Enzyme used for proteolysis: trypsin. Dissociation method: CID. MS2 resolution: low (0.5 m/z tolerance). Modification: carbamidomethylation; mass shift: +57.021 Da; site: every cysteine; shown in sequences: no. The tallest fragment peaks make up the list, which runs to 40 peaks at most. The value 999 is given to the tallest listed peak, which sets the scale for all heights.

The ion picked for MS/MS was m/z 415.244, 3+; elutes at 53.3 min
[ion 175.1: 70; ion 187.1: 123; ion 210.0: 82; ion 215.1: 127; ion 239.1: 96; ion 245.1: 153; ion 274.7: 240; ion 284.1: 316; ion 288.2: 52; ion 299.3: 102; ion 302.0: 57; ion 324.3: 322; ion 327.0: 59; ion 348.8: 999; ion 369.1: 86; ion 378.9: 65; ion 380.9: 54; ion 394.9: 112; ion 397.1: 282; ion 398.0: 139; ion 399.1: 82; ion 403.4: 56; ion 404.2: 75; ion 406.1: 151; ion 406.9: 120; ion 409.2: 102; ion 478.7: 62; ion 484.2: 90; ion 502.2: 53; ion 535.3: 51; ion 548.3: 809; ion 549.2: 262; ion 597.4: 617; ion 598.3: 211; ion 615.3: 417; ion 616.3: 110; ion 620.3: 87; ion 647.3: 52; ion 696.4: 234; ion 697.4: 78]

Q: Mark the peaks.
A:
| m/z | ion |
|---|---|
| 348.8 | b6(2+) |
| 548.3 | y4 |
| 597.4 | b5 |
| 324.3 | y5(2+) |
| 549.2 | y4 iso1 |
| 274.7 | y4(2+) |
| 696.4 | b6 |
| 598.3 | b5 iso1 |
| 299.3 | b5(2+) |
| 239.1 | b2-NH3 |
| 484.2 | b4 |
| 697.4 | b6 iso1 |
| 404.2 | b7-H2O(2+) |
| 175.1 | y1 |
| 478.7 | b8(2+) |
| 380.9 | y6(2+) |
| 647.3 | y5 |
| 288.2 | y2 |

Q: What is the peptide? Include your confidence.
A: RVVELVEMLR - 99%

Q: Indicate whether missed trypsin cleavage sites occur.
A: The count is 1, after R1.